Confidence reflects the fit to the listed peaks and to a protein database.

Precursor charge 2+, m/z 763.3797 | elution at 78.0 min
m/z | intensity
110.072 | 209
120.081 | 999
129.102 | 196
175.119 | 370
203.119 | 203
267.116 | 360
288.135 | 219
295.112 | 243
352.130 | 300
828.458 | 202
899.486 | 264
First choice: M[+15.9949]FGFQAEGSAPLVR (90%)
Modified residues: oxidation on M1
Chemical formula: C68H104N18O20S
Theoretical neutral mass: 1524.7395 Da
Bonds covered: 5 of 13
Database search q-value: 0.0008
Residues the ladder does not order: M1-F2, F4-Q5, E7-V13
Fragment matches:
120.081 imm F
175.119 y1
267.116 a2
288.135 b3-CH4SO
295.112 b2
352.130 b3
828.458 y8
899.486 y9

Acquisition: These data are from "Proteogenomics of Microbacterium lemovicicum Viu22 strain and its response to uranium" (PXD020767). Sample: Microbacterium sp. LEw-1055. Proteins separated by SDS-PAGE, bands sliced and digested with trypsin; peptides analysed by nanoLC-MS/MS on a Q Exactive HF with a 180-min gradient. Experimental condition: strain: Viu22. Digested with trypsin. Instrument of acquisition: Q Exactive HF.